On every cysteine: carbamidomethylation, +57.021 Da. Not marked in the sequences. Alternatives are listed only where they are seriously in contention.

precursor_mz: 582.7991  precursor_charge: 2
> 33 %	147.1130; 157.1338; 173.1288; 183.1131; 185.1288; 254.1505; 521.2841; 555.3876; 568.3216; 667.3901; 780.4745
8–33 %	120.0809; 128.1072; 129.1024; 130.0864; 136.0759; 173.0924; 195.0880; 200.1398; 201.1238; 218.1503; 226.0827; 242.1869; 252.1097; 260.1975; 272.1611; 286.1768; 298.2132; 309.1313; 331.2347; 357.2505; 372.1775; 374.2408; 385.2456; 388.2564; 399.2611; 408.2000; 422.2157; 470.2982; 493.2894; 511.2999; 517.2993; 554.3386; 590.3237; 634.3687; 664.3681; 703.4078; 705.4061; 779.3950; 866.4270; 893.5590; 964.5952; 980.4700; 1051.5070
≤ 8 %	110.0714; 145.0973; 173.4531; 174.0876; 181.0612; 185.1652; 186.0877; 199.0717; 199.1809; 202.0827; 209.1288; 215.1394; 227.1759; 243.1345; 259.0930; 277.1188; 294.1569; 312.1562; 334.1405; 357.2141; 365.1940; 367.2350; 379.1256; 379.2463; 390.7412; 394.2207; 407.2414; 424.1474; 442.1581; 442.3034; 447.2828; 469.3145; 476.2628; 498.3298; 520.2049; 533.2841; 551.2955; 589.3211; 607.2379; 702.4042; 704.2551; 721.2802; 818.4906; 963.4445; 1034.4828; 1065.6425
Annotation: y1 +K at 147.1130 | y2 +I at 260.1975 | y3 +A at 331.2347 | y4 +G at 388.2564 | y5 +E at 517.2993 | y6 +F at 664.3681 | y7 +D at 779.3950 | y8 +S at 866.4270 | y9 +N at 980.4700 | y10 +A at 1051.5070 | b2 +IA at 185.1288 | y1-18 at 129.1024 | y1-17 at 130.0864 | y2-18 at 242.1869 | y9-17 at 963.4445 | y10-17 at 1034.4828 | a2 at 157.1338 | internal FEG at 334.1405 | imm. F at 120.0809
Putative peptide: IANSDFEGAIK [firm, 99%]
Mods: none | Formula: C51H81N13O18 | Theoretical neutral mass: 1163.5823 Da | Share of listed intensity explained: 23% | Backbone bonds with an ion: 10 of 10 | Protein match: Riboflavin biosynthesis protein (ribF, D5RBN4) | Residues: 171-181 | Observed mass: 1163.584 Da
Looks chimeric with: VTALLVGHNIK, charge 2, m/z 582.86; its peaks: b2 at 201.1238 | b3 at 272.1611 | y3 at 374.2408 | b4 at 385.2456 | b5 at 498.3298 | y4 at 511.2999 | y5 at 568.3216 | y6 at 667.3901 | y7 at 780.4745 | y8 at 893.5590 | y9 at 964.5952 | y10 at 1065.6425

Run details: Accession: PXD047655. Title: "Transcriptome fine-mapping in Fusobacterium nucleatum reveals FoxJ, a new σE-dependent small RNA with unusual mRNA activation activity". Source species: Fusobacterium nucleatum subsp. nucleatum ATCC 23726. Sample details: strain: ATCC 23726; material: cells; genome: NZ_CP028109.1. Digestion: trypsin. Instrument: Orbitrap Fusion; fragmentation: HCD.